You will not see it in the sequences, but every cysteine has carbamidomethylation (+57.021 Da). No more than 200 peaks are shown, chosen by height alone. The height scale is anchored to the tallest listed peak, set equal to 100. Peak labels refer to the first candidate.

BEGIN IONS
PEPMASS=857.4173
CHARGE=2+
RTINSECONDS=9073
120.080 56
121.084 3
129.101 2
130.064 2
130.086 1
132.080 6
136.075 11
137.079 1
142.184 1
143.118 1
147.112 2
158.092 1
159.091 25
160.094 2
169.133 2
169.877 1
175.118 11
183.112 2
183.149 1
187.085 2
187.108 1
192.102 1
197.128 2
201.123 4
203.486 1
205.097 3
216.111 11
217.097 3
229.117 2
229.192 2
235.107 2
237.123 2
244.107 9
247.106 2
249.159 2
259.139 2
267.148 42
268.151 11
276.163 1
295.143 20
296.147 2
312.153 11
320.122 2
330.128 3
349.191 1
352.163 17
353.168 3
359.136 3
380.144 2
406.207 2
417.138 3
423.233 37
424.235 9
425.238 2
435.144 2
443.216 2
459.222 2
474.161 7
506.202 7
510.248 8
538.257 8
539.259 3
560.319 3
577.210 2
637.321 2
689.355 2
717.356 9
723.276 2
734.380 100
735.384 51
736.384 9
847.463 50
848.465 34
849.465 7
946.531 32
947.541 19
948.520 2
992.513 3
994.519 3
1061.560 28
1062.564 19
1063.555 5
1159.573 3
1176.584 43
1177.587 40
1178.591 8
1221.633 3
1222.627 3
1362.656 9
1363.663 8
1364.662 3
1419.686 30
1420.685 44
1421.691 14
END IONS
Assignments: 175.118 [y1 +R], 276.163 [y2 +T], 423.233 [y3 +F], 538.257 [y4 +D], 637.321 [y5 +V], 734.380 [y6 +P], 847.463 [y7 +L], 946.531 [y8 +V], 1061.560 [y9 +D], 1362.656 [y11 +WD], 1419.686 [y12 +G], 295.143 [b2 +FF], 352.163 [b3 +G], 158.092 [y1-NH3], 259.139 [y2-NH3], 406.207 [y3-NH3], 717.356 [y6-NH3], 267.148 [a2], 169.133 [PV-CO internal], 197.128 [PV internal], 205.097 [FG internal], 216.111 [GW-CO internal], 244.107 [GW internal], 312.153 [PVD internal], 330.128 [DDV internal], 359.136 [GWD internal], 417.138 [WDD internal], 425.238 [DVLP internal], 459.222 [PVDF internal], 474.161 [GWDD internal], 506.202 [FGWD internal], 120.080 [imm. F], 159.091 [imm. W], 121.084 [imm. F isotope], 160.094 [imm. W isotope], 268.151 [a2 isotope], 296.147 [b2 isotope], 353.168 [b3 isotope], 424.235 [y3 isotope], 539.259 [y4 isotope], 735.384 [y6 isotope], 736.384 [y6 2nd isotope], 848.465 [y7 isotope], 849.465 [y7 2nd isotope], 947.541 [y8 isotope], 1062.564 [y9 isotope], 1363.663 [y11 isotope], 1364.662 [y11 2nd isotope], 1420.685 [y12 isotope], 1421.691 [y12 2nd isotope]
Top hit: FFGWDDVLPVDFTR [99%]
Mods: none; Monoisotopic mass: 1712.8199 Da; Error: +0.1 ppm; Bond coverage: 11 of 13; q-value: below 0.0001; From protein: Protein flightless-1 homolog,Protein flightless-1 (MEDL_56595, A0A8S3ULR6); Protein positions: 1488-1501; Observed mass: 1712.820 Da; Order taken from the database: W4-D5

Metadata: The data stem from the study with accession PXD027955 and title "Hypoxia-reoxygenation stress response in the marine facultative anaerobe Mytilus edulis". Origin (species): Mytilus edulis. Proteolysis: trypsin. For these measurements the instrument was Q Exactive.